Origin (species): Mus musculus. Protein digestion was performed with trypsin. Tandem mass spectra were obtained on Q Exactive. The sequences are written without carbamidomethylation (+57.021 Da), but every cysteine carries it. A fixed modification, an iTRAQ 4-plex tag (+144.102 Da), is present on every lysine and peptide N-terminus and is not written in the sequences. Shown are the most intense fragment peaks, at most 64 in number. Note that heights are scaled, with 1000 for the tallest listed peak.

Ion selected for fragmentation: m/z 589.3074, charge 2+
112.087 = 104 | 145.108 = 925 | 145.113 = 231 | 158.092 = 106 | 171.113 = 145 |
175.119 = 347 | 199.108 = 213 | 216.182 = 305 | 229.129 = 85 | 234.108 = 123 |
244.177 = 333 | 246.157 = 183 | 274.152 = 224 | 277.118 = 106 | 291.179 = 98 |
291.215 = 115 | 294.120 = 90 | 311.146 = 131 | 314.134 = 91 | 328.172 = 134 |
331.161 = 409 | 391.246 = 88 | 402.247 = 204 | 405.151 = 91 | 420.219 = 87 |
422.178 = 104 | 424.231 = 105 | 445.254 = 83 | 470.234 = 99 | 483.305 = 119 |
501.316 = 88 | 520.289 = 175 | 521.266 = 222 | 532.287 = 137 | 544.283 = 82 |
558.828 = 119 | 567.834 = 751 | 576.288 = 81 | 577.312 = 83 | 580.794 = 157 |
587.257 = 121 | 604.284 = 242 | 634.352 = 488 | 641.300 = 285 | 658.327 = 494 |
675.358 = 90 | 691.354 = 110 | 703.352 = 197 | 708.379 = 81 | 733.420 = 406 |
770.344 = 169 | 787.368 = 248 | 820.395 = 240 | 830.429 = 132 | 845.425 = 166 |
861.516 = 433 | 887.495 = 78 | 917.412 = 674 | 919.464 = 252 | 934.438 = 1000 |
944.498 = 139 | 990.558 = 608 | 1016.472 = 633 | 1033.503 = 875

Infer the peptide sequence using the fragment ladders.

Precursor (2+) at m/z 589.3074: neutral mass 1176.600 Da.

Reading the y ions from the C-terminus, with water plus a proton (19.018) as the start:
y2 234.108: +215.090 = a mass that would fit N + T, or Q + S
y3 331.161: +97.053 = P
y ion 658.327: +327.166 = an unread stretch
y ion 787.368: +129.041 = E
y ion 934.438: +147.070 = F
Difference between MH+ and the last y ion: 243.17 = V with the terminal +144.10

b series, reading in from the N-terminus, initial value a proton (1.007):
b1 244.177: +243.170 = V with the terminal +144.10
b2 391.246: +147.069 = F
b3 520.289: +129.043 = E
b4 577.312: +57.023 = G
b5 691.354: +114.042 = N
b7 944.498: +253.144 = a mass that would fit P + R
Subtracting water and the last b ion from MH+: 215.10 = a mass that would fit N + T, or Q + S

The complement of y 331.161 lies 156.10 from b 691.354: R

These singly charged ions give only part of the sequence: VFEGNRP[gap 215.090].

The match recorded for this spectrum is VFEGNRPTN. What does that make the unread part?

Gap 215.090 -> TN (215.091)
Total: 1176.601 Da calculated, 1176.600 Da from the precursor.

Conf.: 99%
Peaks accounted for:
m/z 234.108: y2
m/z 331.161: y3
m/z 658.327: y6
m/z 787.368: y7
m/z 934.438: y8
m/z 244.177: b1
m/z 391.246: b2
m/z 520.289: b3
m/z 577.312: b4
m/z 691.354: b5
m/z 424.231: b6(2+)
m/z 944.498: b7
m/z 314.134: y3-NH3
m/z 470.234: y4-NH3
m/z 641.300: y6-NH3
m/z 770.344: y7-NH3
m/z 917.412: y8-NH3
m/z 830.429: b6-NH3
m/z 216.182: a1
m/z 580.794: parent-NH3(2+)
m/z 328.172: int(GNR)
m/z 112.087: immonium R-NH3
m/z 145.108: cleaved tag